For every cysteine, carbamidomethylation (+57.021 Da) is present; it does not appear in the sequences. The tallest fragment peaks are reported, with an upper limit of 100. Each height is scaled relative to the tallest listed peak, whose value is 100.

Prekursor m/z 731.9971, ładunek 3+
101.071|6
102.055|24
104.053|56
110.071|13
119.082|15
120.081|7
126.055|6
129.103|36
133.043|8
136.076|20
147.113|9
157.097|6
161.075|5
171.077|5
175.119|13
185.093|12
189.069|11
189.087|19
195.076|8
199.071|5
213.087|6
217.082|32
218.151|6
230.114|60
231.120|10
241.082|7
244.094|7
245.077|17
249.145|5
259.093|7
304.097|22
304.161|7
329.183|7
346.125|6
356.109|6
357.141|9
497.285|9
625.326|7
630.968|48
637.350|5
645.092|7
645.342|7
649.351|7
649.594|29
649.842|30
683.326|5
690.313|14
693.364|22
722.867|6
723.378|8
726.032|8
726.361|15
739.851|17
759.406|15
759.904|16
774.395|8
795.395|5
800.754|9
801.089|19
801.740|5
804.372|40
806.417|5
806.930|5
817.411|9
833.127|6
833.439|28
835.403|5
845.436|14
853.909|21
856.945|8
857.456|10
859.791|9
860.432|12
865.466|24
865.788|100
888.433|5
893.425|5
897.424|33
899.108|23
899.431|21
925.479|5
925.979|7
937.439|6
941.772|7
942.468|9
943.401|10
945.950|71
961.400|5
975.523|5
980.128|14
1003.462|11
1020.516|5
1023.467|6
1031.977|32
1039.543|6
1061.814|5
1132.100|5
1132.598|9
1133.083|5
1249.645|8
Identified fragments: 147.113 [y1], 218.151 [y2], 690.313 [y12 2+], 739.851 [y13 2+], 804.372 [y14 2+], 853.909 [y15 2+], 897.424 [y16 2+], 945.950 [y17 2+], 630.968 [y17 3+], 1003.462 [y18 2+], 1031.977 [y19 2+], 189.069 [b2], 304.097 [b3], 129.103 [y1-H2O], 888.433 [y8-H2O], 937.439 [y17-NH3 2+], 1023.467 [y19-NH3 2+], 161.075 [a2], 357.141 [int. GDPS], 101.071 [Q immonium], 102.055 [E immonium], 104.053 [M immonium]
Peptide candidates:
- MGDPSVEVTEENRDASQMAK (prob. 0.99)
Modified residues: none; Intensity explained: 34%; Residues whose order the peaks leave open: T9-M18

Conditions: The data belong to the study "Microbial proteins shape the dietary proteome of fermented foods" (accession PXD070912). Enzyme: trypsin. The spectra come from Orbitrap Exploris 480, and fragmentation was by HCD.